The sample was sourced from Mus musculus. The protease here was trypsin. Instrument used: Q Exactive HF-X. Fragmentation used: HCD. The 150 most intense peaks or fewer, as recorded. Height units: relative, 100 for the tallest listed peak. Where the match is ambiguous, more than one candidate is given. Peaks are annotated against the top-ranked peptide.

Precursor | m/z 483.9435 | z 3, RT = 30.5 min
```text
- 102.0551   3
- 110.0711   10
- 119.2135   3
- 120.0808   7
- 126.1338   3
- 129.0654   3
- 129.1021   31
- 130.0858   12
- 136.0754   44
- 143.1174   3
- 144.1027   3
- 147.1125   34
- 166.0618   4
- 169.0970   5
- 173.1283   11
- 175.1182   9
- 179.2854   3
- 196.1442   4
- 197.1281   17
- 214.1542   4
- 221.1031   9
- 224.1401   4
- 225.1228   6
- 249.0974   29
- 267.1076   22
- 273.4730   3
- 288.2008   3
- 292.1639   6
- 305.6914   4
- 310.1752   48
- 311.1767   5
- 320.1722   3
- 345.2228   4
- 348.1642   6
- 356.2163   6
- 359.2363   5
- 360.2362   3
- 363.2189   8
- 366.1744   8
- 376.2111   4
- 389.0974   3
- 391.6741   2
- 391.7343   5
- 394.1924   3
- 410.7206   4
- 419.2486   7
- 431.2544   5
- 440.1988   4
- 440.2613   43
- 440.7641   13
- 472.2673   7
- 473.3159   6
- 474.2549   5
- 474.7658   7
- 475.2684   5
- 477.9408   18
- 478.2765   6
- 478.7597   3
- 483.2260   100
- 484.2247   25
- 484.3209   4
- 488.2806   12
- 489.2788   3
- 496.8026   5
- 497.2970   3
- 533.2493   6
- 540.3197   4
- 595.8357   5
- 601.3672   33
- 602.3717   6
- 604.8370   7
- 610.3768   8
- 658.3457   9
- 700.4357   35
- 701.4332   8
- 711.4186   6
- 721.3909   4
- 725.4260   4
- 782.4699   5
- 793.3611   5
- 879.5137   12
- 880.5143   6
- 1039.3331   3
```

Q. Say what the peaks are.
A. 102.0551 (imm(E)); 110.0711 (imm(H)); 129.1021 (y1-H2O); 130.0858 (y1-NH3); 147.1125 (y1); 214.1542 (a2); 224.1401 (b2-H2O); 225.1228 (b2-NH3); 305.6914 (y5++); 356.2163 (y6++); 391.7343 (y7++); 431.2544 (y8-H2O++); 440.2613 (y8++); 440.7641 (y8++ isotope); 473.3159 (y4); 477.9408 (precursor-H2O+++); 478.2765 (precursor-H2O+++ isotope); 496.8026 (y9++); 540.3197 (y10++); 595.8357 (y11-H2O++); 604.8370 (y11++); 610.3768 (y5); 711.4186 (y6); 721.3909 (b7-H2O); 782.4699 (y7); 879.5137 (y8); 880.5143 (y8 isotope)

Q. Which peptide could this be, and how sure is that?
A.
- QLESLPATHIRGK [99%]
Likely also present: EHVIEALR (2+, m/z 483.77): 175.1182 (y1); 267.1076 (b2); 288.2008 (y2); 359.2363 (y3); 366.1744 (b3); 488.2806 (y4); 601.3672 (y5); 700.4357 (y6)